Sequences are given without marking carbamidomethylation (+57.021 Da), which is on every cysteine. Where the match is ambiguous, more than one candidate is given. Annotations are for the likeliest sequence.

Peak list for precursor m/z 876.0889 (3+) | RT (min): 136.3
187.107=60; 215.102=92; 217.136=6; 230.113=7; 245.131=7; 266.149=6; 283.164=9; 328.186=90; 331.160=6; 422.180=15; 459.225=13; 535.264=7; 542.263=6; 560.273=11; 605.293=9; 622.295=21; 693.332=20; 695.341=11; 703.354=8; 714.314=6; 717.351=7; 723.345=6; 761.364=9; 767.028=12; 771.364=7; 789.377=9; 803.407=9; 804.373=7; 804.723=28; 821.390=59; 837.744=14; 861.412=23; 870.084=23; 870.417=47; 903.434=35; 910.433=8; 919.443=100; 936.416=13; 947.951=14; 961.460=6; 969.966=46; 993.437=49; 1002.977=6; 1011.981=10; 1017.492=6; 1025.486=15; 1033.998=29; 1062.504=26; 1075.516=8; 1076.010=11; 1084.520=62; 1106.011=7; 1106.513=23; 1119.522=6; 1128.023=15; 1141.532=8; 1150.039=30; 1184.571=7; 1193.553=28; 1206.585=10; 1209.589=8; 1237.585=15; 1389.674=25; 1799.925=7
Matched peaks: -
Call: no reliable match

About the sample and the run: Organisms in this study: Homo sapiens and Mus musculus. The digest was prepared with trypsin. Tandem mass spectra were obtained on Q Exactive.